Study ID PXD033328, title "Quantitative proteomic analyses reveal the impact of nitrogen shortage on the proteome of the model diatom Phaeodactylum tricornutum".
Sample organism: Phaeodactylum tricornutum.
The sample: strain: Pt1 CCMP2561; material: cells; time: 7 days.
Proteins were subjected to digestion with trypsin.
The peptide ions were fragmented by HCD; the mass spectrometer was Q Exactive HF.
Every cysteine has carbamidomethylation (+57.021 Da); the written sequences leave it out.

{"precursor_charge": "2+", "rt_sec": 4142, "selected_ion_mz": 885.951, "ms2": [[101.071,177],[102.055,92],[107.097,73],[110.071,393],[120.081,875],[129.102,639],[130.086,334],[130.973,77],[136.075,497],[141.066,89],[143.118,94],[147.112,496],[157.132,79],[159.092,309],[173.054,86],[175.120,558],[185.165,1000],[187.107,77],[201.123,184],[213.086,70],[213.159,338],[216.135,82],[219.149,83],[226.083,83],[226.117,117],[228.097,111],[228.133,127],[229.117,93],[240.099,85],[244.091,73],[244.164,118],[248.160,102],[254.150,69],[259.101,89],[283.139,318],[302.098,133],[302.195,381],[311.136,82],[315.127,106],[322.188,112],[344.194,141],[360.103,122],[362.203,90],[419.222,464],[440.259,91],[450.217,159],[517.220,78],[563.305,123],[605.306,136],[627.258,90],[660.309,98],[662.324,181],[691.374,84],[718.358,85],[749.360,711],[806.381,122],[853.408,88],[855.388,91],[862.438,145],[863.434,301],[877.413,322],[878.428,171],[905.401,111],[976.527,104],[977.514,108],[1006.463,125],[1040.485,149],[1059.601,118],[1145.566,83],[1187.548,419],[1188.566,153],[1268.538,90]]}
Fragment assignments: 101.07 Q immonium; 120.08 F immonium; 129.10 y1-H2O; 130.09 y1-NH3; 136.08 Y immonium; 147.11 y1; 185.17 a2; 213.16 b2; 228.13 int. GGI; 259.10 int. GSGG; 315.13 int. ADQ; 450.22 y4; 563.31 y5; 691.37 y6; 806.38 y7; 877.41 y8; 1040.49 y9; 1187.55 y10
Call: LVGSGGIFYADQLSTDK [confident]
Modifications: none; Chemical formula: C79H123N19O27; Theoretical neutral mass: 1769.8836 Da; Intensity explained: 42%; Bond coverage: 9 of 16; Protein match: Uncharacterized protein (PHATR_43939, B5Y4U4); Residues: 187-203; Protein's organism: Phaeodactylum tricornutum; Neutral mass: 1769.887 Da; Order not shown by the fragments: L1-V2, G3-I7, S14-D16